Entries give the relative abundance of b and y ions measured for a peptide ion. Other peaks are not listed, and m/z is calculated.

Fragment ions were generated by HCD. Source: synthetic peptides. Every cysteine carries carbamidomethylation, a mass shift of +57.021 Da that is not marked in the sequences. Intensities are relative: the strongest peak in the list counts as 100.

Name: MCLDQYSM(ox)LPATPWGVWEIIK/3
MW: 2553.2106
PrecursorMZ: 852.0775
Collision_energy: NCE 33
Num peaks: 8
147.113 45 y1
187.144 22 y3++
564.316 26 y9++
688.403 35 y5
844.493 25 y7
1127.625 100 y9
1228.672 22 y10
1396.762 46 y12

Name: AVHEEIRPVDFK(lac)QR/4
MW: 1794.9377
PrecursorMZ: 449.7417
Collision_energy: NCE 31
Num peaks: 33
152.092 4 y2++
171.113 9 b2
175.119 30 y1
219.111 1 b4++
252.150 10 y3++
303.178 100 y2
308.172 20 b3
311.503 1 b8+++
325.685 9 y4++
418.225 7 b7++
432.732 1 y6++
437.214 8 b4
466.751 3 b8++
503.294 42 y3
516.285 14 b9++
542.618 4 y12+++
559.309 1 y8++
566.257 8 b5
573.799 36 b10++
575.641 2 y13+++
615.851 1 y9++
647.333 11 b11++
650.362 10 y4
679.341 2 b6
680.373 2 y10++
744.894 2 y11++
747.391 4 b12++
765.389 1 y5
835.442 2 b7
961.510 1 y7
1031.563 1 b9
1146.590 2 b10
1293.659 1 b11

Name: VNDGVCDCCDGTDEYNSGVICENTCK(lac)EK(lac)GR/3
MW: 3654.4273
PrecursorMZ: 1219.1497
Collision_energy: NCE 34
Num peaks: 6
175.119 35 y1
232.140 76 y2
386.167 80 b4
432.257 100 y3
561.299 86 y4
761.415 46 y5

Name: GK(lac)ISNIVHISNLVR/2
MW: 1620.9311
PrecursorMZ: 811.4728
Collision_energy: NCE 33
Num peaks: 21
175.119 33 y1
258.145 100 b2
371.229 22 b3
419.748 8 y7++
469.283 4 y8++
572.304 7 b5
582.846 6 y10++
588.346 42 y5
626.362 13 y11++
682.904 10 y12++
685.388 12 b6
701.430 31 y6
838.489 99 y7
921.515 8 b8
937.558 80 y8
1034.599 4 b9
1050.642 19 y9
1121.631 4 b10
1164.685 24 y10
1251.717 79 y11
1364.801 27 y12

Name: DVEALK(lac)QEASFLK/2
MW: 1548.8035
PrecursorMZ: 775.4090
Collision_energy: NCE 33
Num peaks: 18
147.113 32 y1
215.103 85 b2
260.197 20 y2
344.145 82 b3
407.265 20 y3
415.182 59 b4
494.297 39 y4
511.779 10 y8++
528.266 11 b5
565.334 30 y5
568.322 7 y9++
694.377 40 y6
728.383 5 b6
822.436 61 y7
1022.552 100 y8
1135.636 57 y9
1206.673 48 y10
1335.715 23 y11

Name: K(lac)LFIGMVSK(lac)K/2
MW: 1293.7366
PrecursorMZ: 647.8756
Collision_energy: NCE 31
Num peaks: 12
147.113 100 y1
314.207 33 b2
347.229 18 y2
434.261 19 y3
461.276 58 b3
533.329 20 y4
664.370 5 y5
721.391 53 y6
834.475 37 y7
948.522 37 b8
981.544 93 y8
1094.628 16 y9

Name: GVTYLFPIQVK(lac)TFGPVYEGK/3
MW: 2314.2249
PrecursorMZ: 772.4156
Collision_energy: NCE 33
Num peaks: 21
147.113 19 y1
157.097 41 b2
204.134 51 y2
258.145 61 b3
333.177 30 y3
375.195 10 y7++
421.208 17 b4
496.240 69 y4
534.292 14 b5
599.311 8 y10++
681.361 16 b6
692.361 45 y6
749.383 93 y7
817.943 18 y14++
891.477 10 y15++
896.451 70 y8
997.499 100 y9
1197.615 60 y10
1296.683 41 y11
1424.742 14 y12
1537.826 8 y13

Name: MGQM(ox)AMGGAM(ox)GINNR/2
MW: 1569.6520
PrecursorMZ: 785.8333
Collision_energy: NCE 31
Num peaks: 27
175.119 18 y1
189.069 6 b2
289.162 22 y2
317.128 39 b3
403.205 37 y3
453.217 4 y9++
464.163 20 b4
516.289 7 y4
518.737 2 y10++
535.200 15 b5
554.255 2 y11++
573.310 19 y5
627.773 7 y12++
666.241 6 b6
691.802 1 y13++
720.346 17 y6
723.262 2 b7
780.284 1 b8
791.383 10 y7
848.404 14 y8
851.321 1 b9
905.426 100 y9
1036.466 50 y10
1055.378 1 b11
1107.503 29 y11
1168.462 1 b12
1254.539 6 y12